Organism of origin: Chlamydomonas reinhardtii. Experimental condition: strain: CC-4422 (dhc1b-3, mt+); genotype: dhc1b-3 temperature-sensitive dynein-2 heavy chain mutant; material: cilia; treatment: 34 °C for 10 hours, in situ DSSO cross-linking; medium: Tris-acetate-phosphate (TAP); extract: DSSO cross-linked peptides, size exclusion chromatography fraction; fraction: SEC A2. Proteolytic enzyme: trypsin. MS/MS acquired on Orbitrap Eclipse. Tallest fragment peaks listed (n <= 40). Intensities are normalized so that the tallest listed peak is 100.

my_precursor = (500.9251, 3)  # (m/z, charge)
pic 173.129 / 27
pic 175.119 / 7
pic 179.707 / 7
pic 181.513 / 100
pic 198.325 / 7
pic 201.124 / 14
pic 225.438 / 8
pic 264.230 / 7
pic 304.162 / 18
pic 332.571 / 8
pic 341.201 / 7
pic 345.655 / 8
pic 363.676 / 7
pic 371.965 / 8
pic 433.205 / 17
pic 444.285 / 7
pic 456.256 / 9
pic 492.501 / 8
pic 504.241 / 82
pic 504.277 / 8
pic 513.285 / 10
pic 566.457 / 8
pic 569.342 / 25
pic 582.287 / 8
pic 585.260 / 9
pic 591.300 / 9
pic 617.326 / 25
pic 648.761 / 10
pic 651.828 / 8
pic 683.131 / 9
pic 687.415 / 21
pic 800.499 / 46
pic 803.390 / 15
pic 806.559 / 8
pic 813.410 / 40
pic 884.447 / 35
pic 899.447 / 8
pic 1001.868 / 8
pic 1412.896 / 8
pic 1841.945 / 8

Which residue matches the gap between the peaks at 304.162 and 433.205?
The gap is 129.043, which matches glutamate (E), residue mass 129.043.

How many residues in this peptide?
The peptide has 13 residues.

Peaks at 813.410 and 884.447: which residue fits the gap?
Gap 71.037: alanine (A), residue mass 71.037.

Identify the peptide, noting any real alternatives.
* RLEGLEDALAEER (confidence 99%)

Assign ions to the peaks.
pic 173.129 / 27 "unassigned"
pic 175.119 / 7 "y1"
pic 179.707 / 7 "unassigned"
pic 181.513 / 100 "unassigned"
pic 198.325 / 7 "unassigned"
pic 201.124 / 14 "unassigned"
pic 225.438 / 8 "unassigned"
pic 264.230 / 7 "unassigned"
pic 304.162 / 18 "y2"
pic 332.571 / 8 "unassigned"
pic 341.201 / 7 "unassigned"
pic 345.655 / 8 "unassigned"
pic 363.676 / 7 "unassigned"
pic 371.965 / 8 "unassigned"
pic 433.205 / 17 "y3"
pic 444.285 / 7 "unassigned"
pic 456.256 / 9 "b4"
pic 492.501 / 8 "unassigned"
pic 504.241 / 82 "y4"
pic 504.277 / 8 "unassigned"
pic 513.285 / 10 "unassigned"
pic 566.457 / 8 "unassigned"
pic 569.342 / 25 "b5"
pic 582.287 / 8 "unassigned"
pic 585.260 / 9 "unassigned"
pic 591.300 / 9 "unassigned"
pic 617.326 / 25 "y5"
pic 648.761 / 10 "unassigned"
pic 651.828 / 8 "unassigned"
pic 683.131 / 9 "unassigned"
pic 687.415 / 21 "unassigned"
pic 800.499 / 46 "unassigned"
pic 803.390 / 15 "y7"
pic 806.559 / 8 "unassigned"
pic 813.410 / 40 "b7"
pic 884.447 / 35 "b8"
pic 899.447 / 8 "unassigned"
pic 1001.868 / 8 "unassigned"
pic 1412.896 / 8 "unassigned"
pic 1841.945 / 8 "unassigned"